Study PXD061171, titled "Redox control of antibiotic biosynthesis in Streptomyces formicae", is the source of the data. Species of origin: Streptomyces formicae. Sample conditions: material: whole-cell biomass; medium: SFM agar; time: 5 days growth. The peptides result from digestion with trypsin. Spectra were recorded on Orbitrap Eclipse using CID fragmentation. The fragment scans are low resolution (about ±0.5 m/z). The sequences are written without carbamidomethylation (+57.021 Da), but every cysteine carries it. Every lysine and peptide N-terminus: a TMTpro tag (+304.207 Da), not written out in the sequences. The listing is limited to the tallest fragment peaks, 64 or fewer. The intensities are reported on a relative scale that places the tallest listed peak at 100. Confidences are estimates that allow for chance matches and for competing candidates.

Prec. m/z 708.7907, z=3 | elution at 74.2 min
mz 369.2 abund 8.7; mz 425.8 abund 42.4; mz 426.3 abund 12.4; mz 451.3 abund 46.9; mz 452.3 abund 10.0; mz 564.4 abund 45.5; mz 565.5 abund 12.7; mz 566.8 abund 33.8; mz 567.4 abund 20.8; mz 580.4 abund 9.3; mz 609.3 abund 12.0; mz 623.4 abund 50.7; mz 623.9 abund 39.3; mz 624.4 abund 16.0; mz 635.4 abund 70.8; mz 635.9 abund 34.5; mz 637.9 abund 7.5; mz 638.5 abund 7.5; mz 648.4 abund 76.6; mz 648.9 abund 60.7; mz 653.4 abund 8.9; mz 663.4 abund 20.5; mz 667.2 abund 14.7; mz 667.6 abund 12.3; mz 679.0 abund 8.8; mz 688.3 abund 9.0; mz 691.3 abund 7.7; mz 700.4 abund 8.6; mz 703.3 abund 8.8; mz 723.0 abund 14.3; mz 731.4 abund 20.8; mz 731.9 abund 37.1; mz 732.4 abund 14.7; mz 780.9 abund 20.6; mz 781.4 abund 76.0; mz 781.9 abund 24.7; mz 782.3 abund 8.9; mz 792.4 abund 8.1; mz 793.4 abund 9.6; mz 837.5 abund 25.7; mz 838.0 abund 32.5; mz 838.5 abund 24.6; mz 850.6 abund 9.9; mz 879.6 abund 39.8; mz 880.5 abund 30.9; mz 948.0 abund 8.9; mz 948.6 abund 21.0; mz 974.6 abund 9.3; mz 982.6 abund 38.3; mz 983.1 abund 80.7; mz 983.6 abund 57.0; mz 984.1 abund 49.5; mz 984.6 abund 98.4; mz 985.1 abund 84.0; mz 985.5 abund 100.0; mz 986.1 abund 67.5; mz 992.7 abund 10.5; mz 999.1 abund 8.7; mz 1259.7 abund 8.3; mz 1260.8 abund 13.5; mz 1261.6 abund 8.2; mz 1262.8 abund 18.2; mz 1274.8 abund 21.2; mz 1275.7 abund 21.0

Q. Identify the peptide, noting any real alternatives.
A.
- KLPGQISEVLK: confident

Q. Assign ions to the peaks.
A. 425.8: b2++; 451.3: y1+; 452.3: y1+ 13C; 564.4: y2+; 565.5: y2+ 13C; 566.8: b5++; 623.4: b6++; 637.9: y9++; 663.4: y3+; 667.2: b7++; 731.9: b8++; 781.4: b9++; 792.4: y4+; 837.5: b10++; 850.6: b2+; 879.6: y5+; 992.7: y6+; 1274.8: y9+; 1275.7: y9+ 13C

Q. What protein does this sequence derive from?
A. Glutamine--fructose-6-phosphate aminotransferase [isomerizing] (glmS, A0A291Q8U9), residues 440 to 450.

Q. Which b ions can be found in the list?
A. b2, b5, b6, b7, b8, b9 and b10.

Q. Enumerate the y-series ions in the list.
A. y1, y2, y3, y4, y5, y6 and y9.